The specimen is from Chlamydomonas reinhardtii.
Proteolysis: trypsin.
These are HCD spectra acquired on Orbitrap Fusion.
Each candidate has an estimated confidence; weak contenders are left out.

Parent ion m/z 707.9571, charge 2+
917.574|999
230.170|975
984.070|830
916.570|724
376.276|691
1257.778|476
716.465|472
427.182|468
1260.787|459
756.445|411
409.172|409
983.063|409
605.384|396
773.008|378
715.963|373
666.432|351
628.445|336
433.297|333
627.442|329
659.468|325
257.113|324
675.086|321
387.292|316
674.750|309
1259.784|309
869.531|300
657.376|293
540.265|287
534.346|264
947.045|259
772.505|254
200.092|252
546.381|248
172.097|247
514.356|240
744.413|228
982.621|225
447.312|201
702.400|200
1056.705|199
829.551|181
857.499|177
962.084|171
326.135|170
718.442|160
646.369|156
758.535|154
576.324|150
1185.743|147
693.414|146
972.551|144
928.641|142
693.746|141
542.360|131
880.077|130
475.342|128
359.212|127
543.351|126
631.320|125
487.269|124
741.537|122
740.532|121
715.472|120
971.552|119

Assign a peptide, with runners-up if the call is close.
1. [TMT6plex]-EGAGLVLLGK[TMT6plex] (almost certain)

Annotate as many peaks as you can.
ion	m/z
whole tag	230.170
b1	359.212
y1	376.276
y2	433.297
b3	487.269
y3	546.381
b5	657.376
y4	659.468
b6	756.445
y5	758.535
b7	869.531
y7	928.641
b8	982.621
y9	1056.705